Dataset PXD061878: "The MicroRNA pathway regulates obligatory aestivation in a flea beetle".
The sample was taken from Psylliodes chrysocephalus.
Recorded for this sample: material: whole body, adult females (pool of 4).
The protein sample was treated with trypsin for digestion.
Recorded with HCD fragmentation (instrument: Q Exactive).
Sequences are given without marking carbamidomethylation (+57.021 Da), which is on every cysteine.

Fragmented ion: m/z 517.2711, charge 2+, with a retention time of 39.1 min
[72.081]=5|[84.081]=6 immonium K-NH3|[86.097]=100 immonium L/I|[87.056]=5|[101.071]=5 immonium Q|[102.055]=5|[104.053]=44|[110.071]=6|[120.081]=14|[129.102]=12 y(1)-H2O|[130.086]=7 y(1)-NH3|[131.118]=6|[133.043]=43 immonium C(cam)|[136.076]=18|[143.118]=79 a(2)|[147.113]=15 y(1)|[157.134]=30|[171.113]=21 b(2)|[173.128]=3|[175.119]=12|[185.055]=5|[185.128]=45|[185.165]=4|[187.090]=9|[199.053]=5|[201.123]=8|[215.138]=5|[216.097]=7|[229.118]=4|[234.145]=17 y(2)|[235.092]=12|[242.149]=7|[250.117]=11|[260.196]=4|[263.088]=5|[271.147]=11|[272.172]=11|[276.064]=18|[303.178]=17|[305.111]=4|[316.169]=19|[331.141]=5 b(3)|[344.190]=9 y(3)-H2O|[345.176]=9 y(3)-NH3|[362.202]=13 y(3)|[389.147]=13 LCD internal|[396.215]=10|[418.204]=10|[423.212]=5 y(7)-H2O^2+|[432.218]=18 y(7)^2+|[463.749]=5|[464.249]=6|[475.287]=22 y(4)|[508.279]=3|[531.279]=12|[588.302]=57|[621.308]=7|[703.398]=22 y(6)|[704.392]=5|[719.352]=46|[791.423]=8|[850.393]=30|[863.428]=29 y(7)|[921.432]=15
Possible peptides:
- GLCDILQSK (almost certain, 99%)
Modified residues: only the fixed ones
Elemental formula: C43H76N12O15S
Calculated monoisotopic mass: 1032.5274 Da
Intensity explained: 44%